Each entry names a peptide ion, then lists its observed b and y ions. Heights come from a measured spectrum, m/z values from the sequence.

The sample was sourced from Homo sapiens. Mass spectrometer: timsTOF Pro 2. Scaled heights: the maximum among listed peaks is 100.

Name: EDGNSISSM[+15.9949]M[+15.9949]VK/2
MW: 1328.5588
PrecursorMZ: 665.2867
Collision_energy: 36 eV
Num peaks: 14
245.077 68 b2
246.181 69 y2
393.217 32 y3
416.141 58 b4
503.173 41 b5
540.252 100 y4
616.257 50 b6
627.284 36 y5
714.316 76 y6
827.400 43 y7
914.432 45 y8
937.357 46 b9
1085.497 31 y10
1200.524 22 y11

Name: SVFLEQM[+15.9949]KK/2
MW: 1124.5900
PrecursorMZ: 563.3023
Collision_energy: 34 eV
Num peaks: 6
334.176 29 b3
422.243 39 y3
550.302 70 y4
679.344 77 y5
792.428 100 y6
939.497 61 y7

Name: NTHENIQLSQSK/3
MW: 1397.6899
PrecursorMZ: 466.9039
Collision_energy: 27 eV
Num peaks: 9
355.167 99 b6(2+)
449.235 74 y4
482.199 53 b4
562.320 56 y5
596.242 66 b5
690.378 100 y6
709.326 72 b6
803.462 69 y7
837.385 88 b7

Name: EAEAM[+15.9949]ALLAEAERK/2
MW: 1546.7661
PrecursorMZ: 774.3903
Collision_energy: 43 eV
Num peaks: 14
401.167 35 b4
503.294 30 y4
548.202 40 b5
619.239 53 b6
632.336 100 y5
703.373 57 y6
732.323 28 b7
816.457 88 y7
845.407 47 b8
916.444 50 b9
929.541 42 y8
1000.579 48 y9
1147.614 35 y10
1218.651 40 y11

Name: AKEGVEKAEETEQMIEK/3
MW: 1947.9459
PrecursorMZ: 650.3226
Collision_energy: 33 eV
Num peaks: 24
329.182 55 b3
389.239 37 y3
485.272 38 b5
536.269 42 b10(2+)
586.793 55 b11(2+)
614.314 50 b6
648.339 30 y5
651.315 65 b12(2+)
668.327 66 y11(2+)
715.344 55 b13(2+)
732.848 70 y12(2+)
742.409 37 b7
777.381 22 y6
780.864 47 b14(2+)
810.893 35 y14(2+)
813.446 20 b8
875.414 100 y15(2+)
878.429 24 y7
939.462 52 y16(2+)
942.489 53 b9
1007.471 42 y8
1136.514 27 y9
1207.551 27 y10
1335.646 48 y11

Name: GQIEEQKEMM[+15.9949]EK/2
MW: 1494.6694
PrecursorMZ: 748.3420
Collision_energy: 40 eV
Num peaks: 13
423.191 27 y3
554.231 61 y4
557.257 24 b5
683.274 34 y5
685.315 30 b6
811.369 37 y6
939.427 100 y7
942.453 57 b8
1068.470 59 y8
1197.513 32 y9
1310.597 28 y10
1349.571 11 b11
1438.655 5 y11

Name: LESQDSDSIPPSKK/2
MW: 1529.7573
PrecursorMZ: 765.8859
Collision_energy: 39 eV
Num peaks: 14
330.166 87 b3
459.293 69 y4
556.345 81 y5
573.251 59 b5
660.284 64 b6
756.461 47 y7
862.342 37 b8
871.488 70 y8
958.520 40 y9
975.427 44 b9
1073.547 55 y10
1201.606 100 y11
1288.638 36 y12
1384.659 26 b13

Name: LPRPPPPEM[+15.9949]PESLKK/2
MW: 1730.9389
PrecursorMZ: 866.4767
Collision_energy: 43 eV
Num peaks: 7
367.245 83 b3
475.324 51 y4
884.499 58 b8
1031.534 28 b9
1344.662 100 b12
1365.708 81 y12
1457.746 88 b13

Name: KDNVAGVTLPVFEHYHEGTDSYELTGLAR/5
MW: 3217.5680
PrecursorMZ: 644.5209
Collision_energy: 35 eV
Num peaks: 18
359.240 85 y3
416.262 49 y4
457.241 38 b4
517.309 50 y5
528.278 7 b5
585.299 7 b6
630.393 100 y6
684.367 68 b7
754.399 45 b14(2+)
759.436 51 y7
785.415 46 b8
835.930 89 b15(2+)
898.499 26 b9
968.981 84 b17(2+)
1009.531 41 y9
1094.620 30 b11
1112.519 32 y19(2+)
1217.587 14 y21(2+)

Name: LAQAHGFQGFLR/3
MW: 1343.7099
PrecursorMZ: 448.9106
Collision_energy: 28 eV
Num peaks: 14
288.203 36 y2
384.224 21 b4
481.254 64 y8(2+)
492.293 34 y4
516.772 38 y9(2+)
578.305 36 b6
580.802 67 y10(2+)
616.320 100 y11(2+)
620.352 42 y5
725.373 39 b7
767.420 33 y6
824.441 64 y7
961.500 21 y8
1032.537 32 y9

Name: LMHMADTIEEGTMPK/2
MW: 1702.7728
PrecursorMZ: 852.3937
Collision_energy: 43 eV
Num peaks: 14
244.166 86 y2
382.191 90 b3
513.231 52 b4
584.268 99 b5
662.318 70 y6
699.295 64 b6
791.360 29 y7
800.343 53 b7
1005.492 55 y9
1042.470 80 b9
1120.519 83 y10
1191.556 100 y11
1322.597 83 y12
1460.622 26 b13